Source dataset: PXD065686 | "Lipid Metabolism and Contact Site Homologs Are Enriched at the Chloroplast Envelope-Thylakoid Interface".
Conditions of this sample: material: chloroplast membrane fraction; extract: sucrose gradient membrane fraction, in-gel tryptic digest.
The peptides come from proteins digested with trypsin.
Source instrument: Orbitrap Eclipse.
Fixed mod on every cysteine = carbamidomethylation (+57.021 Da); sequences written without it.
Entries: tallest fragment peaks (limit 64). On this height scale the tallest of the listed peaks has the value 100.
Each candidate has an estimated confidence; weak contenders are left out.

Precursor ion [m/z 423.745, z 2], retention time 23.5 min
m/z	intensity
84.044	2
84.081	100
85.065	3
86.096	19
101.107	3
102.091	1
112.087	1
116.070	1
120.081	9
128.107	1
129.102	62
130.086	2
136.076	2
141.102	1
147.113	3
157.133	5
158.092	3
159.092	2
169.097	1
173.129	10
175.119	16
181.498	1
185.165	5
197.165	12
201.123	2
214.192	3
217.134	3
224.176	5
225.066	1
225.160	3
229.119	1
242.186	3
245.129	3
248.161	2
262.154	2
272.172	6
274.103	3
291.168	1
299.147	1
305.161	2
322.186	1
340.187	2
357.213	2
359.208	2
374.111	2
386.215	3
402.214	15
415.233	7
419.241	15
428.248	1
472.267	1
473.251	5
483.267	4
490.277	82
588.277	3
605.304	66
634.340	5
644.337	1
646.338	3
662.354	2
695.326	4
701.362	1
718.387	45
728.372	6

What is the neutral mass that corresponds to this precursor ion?
Neutral mass = 2 × (m/z − 1.00728) = 845.475 Da.

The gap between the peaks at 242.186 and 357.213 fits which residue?
The separation is 115.027, consistent with aspartate (D) at residue mass 115.027.

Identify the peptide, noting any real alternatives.
1. KLDAPFR, 99%

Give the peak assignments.
175.119 [y1 +R]; 322.186 [y2 +F]; 419.241 [y3 +P]; 490.277 [y4 +A]; 605.304 [y5 +D]; 718.387 [y6 +L]; 242.186 [b2 +KL]; 357.213 [b3 +D]; 428.248 [b4 +A]; 158.092 [y1-NH3]; 305.161 [y2-NH3]; 402.214 [y3-NH3]; 472.267 [y4-H2O]; 473.251 [y4-NH3]; 588.277 [y5-NH3]; 701.362 [y6-NH3]; 224.176 [b2-H2O]; 225.160 [b2-NH3]; 340.187 [b3-NH3]; 101.107 [a1]; 214.192 [a2]; 415.233 [prec-NH3^2]; 141.102 [AP-CO internal]; 169.097 [AP internal]; 201.123 [LD-CO internal]; 217.134 [PF-CO internal]; 229.119 [LD internal]; 245.129 [PF internal]; 84.081 [K-NH3 immonium]; 86.096 [L/I immonium]; 112.087 [R-NH3 immonium]; 120.081 [F immonium]